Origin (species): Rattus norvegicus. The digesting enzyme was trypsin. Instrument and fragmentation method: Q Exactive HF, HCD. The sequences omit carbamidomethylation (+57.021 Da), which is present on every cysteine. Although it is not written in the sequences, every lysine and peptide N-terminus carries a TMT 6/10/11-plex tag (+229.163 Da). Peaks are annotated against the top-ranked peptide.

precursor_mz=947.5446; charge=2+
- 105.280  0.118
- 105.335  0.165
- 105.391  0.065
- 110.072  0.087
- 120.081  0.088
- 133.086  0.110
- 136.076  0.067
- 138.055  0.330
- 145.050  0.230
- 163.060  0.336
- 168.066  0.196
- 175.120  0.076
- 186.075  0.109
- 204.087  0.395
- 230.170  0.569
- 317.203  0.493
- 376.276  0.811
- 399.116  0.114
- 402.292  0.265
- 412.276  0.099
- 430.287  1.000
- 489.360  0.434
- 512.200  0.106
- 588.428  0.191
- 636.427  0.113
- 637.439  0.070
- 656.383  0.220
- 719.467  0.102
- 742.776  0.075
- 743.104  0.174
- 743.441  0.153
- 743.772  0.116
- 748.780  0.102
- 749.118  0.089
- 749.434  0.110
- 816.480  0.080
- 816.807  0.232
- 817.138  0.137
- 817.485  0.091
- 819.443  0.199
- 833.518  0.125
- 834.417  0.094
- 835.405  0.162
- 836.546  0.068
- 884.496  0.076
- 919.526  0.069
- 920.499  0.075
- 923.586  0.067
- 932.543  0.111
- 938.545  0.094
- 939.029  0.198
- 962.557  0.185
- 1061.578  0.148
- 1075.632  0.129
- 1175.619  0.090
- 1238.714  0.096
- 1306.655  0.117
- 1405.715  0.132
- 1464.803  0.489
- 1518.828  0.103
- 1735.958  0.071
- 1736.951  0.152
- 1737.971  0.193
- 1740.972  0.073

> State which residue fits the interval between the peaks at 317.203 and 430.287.
The difference is 113.084, which corresponds to leucine or isoleucine (L/I), residue mass 113.084.

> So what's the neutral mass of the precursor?
Mass (neutral) 1893.075 Da, computed as (m/z − 1.00728) × 2.

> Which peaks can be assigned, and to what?
b2+ 430.29, y1+ 376.28, tag ion 230.17, b1+ 317.20, y10+ 1464.80, y2+ 489.36, a2+ 402.29, b4+ 656.38, b5+ 819.44, p-NH3++ 939.03, y3+ 588.43, y6+ 962.56, b7+ 1061.58, b10+ 1405.72, y7+ 1075.63, y5+ 833.52, b9+ 1306.66, b6+ 932.54, b11+ 1518.83, y4+ 719.47, b2-H2O+ 412.28, y8+ 1238.71, p-H2O++ 938.55, b8+ 1175.62, y5-NH3+ 816.48, Y immonium 136.08

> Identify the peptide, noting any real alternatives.
SLPEYLENMVIK
Confidence in the match: near certain, 99%